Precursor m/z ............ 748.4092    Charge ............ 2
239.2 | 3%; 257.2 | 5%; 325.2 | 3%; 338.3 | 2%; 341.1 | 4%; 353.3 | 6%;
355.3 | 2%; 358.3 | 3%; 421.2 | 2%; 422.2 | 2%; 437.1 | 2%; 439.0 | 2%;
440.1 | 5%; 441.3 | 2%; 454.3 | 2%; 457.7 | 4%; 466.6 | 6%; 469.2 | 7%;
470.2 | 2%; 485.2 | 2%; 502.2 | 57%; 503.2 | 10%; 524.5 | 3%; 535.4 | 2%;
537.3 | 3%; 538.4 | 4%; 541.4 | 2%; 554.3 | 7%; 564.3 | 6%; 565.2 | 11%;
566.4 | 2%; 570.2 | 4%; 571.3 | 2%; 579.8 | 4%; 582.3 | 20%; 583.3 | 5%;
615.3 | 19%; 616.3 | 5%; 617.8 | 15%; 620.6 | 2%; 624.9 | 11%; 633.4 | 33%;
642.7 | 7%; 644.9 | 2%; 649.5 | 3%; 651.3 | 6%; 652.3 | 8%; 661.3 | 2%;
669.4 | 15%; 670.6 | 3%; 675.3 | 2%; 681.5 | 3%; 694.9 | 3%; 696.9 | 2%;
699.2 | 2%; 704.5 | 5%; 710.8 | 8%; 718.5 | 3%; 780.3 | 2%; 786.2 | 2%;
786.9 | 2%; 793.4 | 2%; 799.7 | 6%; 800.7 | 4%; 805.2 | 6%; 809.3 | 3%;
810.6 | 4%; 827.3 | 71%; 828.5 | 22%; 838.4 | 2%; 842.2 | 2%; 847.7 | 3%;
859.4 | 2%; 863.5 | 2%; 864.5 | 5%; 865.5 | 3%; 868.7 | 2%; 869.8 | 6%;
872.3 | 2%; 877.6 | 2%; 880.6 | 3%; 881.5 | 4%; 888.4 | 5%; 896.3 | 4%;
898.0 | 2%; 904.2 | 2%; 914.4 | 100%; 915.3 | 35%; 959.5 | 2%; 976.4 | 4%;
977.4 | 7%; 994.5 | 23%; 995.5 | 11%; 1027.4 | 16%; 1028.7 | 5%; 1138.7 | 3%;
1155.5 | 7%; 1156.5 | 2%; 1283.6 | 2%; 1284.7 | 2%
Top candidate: LVQQISPDLPRTE
Confidence: 0.99
Modified residues: none
Chemical formula: C65H110N18O22
Calculated monoisotopic mass: 1494.8042 Da
Share of listed intensity explained: 69%
Cleavages seen: 7 of 12
From protein: Uncharacterized protein C3B8.09 (SPBC3B8.09, Q1MTS0)
Position in protein: 192-204
Protein's organism: Schizosaccharomyces pombe
Measured neutral mass: 1494.804 Da
Residues whose order the peaks leave open: L1-V2, P7-D8, P10-E13
Fragment ions: 502.2 is y(4), 615.3 is y(5), 827.3 is y(7), 914.4 is y(8), 1027.4 is y(9), 1155.5 is y(10), 1283.6 is y(11), 341.1 is b(3), 469.2 is b(4), 582.3 is b(5), 669.4 is b(6), 881.5 is b(8), 994.5 is b(9), 485.2 is y(4)-NH3, 809.3 is y(7)-H2O, 633.4 is y(11)-H2O(2+), 564.3 is b(5)-H2O, 565.2 is b(5)-NH3, 651.3 is b(6)-H2O, 652.3 is b(6)-NH3, 863.5 is b(8)-H2O, 977.4 is b(9)-NH3, 554.3 is a(5), 470.2 is b(4)+i, 503.2 is y(4)+i, 566.4 is b(5)-NH3+i, 583.3 is b(5)+i, 616.3 is y(5)+i, 828.5 is y(7)+i, 915.3 is y(8)+i, 995.5 is b(9)+i, 1156.5 is y(10)+i, 1284.7 is y(11)+i

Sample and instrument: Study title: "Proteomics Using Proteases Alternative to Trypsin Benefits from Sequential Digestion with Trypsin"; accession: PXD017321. The sample originates from Schizosaccharomyces pombe OY26. Conditions of this sample: strain: oy26; material: whole cell lysate; extract: in-gel digest with GluC. Protein cleavage by Glu-C. Peptides were fragmented with CID and the spectra were recorded on LTQ Orbitrap Elite. Expect fragment mass errors of up to 0.5 m/z.